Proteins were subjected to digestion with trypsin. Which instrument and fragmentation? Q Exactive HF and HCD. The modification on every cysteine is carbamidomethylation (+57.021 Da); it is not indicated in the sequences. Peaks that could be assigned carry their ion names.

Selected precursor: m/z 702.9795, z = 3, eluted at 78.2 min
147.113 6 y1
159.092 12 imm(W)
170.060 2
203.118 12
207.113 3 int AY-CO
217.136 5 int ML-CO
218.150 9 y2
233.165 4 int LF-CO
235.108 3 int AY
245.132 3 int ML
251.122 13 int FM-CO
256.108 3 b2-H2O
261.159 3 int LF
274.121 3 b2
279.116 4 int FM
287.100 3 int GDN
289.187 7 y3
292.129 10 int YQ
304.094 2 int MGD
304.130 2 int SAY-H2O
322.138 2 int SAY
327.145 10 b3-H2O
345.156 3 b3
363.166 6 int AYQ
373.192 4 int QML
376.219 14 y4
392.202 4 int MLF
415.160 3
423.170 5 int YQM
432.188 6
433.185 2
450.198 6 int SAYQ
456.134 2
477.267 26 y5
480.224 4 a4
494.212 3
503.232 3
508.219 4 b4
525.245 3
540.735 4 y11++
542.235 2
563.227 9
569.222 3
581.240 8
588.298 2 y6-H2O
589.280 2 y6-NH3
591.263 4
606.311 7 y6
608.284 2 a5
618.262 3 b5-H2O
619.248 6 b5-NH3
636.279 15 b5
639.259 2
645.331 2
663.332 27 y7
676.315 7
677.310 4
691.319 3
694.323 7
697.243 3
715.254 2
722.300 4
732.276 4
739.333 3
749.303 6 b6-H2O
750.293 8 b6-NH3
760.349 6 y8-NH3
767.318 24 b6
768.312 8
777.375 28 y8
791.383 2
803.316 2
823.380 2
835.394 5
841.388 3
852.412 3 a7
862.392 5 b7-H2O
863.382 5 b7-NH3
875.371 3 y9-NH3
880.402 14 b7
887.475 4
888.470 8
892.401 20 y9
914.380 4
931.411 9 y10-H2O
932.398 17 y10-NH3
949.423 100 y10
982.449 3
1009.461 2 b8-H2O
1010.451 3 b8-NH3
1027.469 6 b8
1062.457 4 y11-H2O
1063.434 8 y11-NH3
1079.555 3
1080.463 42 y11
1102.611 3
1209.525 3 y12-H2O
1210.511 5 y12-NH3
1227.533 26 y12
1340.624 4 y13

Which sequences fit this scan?
WSAYQMLFMGDNGETSAAK
How sure: 0.99